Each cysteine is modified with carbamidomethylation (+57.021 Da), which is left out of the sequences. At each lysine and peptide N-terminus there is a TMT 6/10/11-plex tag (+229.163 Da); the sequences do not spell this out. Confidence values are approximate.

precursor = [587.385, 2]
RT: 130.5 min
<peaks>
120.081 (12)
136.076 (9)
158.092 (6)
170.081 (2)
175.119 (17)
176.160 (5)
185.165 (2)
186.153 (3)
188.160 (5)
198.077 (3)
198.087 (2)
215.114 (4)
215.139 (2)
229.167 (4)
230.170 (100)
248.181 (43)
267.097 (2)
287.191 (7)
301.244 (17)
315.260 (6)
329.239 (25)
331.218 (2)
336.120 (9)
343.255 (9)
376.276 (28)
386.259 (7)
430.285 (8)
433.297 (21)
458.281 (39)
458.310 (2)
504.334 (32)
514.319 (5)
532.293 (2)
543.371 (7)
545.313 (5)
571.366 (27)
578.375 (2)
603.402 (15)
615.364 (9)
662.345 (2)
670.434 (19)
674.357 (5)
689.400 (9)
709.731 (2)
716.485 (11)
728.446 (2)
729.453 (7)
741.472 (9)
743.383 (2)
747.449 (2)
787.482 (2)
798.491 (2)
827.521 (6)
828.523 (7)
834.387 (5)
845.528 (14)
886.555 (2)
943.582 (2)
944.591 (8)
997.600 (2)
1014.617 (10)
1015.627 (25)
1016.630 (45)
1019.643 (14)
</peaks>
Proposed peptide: VELVAGK
Conf.: 0.99
Other possibilities: n/a
Formula: C48[13C]8H98N10[15N]2O14; Calculated mass: 1172.7535 Da; Intensity explained: 53%; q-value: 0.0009; Source protein: CDGSH iron-sulfur domain-containing protein 3, mitochondrial (CISD3, P0C7P0); Protein's organism: Homo sapiens; Order not shown by the fragments: none
Identified fragments: 230.170 tag ion | 301.244 a1 | 329.239 b1 | 376.276 y1 | 430.285 a2 | 433.297 y2 | 458.281 b2 | 504.334 y3 | 543.371 a3 | 571.366 b3 | 578.375 prec-H2O++ | 603.402 y4 | 670.434 b4 | 716.485 y5 | 741.472 b5 | 798.491 b6 | 827.521 y6-H2O | 845.528 y6

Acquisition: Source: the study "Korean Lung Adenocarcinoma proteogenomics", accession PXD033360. Organism of origin: Homo sapiens. Conditions of this sample: material: lung tissue; clinical group: never-smoker lung adenocarcinoma without EGFR or ALK alteration; extract: tryptic peptides, high-pH reversed-phase fraction, global proteome; fraction: 11. The protein sample was treated with trypsin for digestion. Acquisition details: instrument Q Exactive, fragmentation HCD.